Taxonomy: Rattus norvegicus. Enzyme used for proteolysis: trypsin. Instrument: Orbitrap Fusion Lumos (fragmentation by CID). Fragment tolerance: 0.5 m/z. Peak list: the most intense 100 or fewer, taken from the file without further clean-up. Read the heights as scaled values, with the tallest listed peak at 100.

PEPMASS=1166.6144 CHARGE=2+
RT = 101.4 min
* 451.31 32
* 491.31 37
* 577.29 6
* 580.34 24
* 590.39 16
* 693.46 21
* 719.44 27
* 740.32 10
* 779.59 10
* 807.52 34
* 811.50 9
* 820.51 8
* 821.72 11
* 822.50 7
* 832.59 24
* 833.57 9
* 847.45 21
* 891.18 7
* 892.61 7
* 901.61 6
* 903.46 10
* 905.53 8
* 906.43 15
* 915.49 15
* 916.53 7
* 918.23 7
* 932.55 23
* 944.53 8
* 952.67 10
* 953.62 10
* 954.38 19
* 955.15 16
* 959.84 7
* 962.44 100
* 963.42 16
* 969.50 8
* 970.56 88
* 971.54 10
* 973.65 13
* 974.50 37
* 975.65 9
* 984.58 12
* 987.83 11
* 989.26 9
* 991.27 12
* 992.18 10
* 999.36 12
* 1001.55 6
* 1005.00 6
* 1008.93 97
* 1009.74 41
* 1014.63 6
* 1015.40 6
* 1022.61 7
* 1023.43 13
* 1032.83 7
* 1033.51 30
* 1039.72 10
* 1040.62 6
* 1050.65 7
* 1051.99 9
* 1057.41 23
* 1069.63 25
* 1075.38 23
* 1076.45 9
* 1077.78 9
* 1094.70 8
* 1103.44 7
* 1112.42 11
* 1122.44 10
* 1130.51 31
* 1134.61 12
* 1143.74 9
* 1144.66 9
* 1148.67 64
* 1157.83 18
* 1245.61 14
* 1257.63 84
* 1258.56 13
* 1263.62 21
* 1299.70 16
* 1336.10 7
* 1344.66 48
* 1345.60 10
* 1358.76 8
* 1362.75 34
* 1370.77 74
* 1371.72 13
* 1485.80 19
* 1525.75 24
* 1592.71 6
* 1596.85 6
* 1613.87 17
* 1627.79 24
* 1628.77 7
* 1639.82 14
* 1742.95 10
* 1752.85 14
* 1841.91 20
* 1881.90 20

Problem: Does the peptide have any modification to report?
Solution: Yes. Modification(s): a TMTpro tag on the N-terminus and a TMTpro tag on K15.

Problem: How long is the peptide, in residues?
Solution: 15 residues.

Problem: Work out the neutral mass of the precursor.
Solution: Using (m/z − 1.00728) × 2, the mass is 2331.214 Da.

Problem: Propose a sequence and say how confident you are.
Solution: (+304.21)-ADVEQDAETVYNLEK(+304.21)
P(correct): 0.99
Other contenders: none in contention

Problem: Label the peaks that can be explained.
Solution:
- b6, 962.44
- y5, 970.56
- y9, 1370.77
- b10-H2O, 1344.66
- b2, 491.31
- y4, 807.52
- b10, 1362.75
- y1, 451.31
- b7, 1033.51
- b4, 719.44
- y6, 1069.63
- b11, 1525.75
- y2, 580.34
- y3, 693.46
- b9, 1263.62
- b5, 847.45
- b14, 1881.90
- y13, 1841.91
- y10, 1485.80
- precursor-H2O 2+, 1157.83
- y11, 1613.87
- b3, 590.39
- y8, 1299.70
- b6 iso1, 963.42
- b12, 1639.82
- b13, 1752.85
- b9-H2O, 1245.61
- y9 iso1, 1371.72
- a8, 1134.61
- y5 iso1, 971.54
- b10-H2O iso1, 1345.60
- y12, 1742.95
- b6-H2O, 944.53
- b7-H2O, 1015.40
- y11-NH3, 1596.85

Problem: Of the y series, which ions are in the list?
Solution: y1, y2, y3, y4, y5, y6, y8, y9, y10, y11, y12 and y13.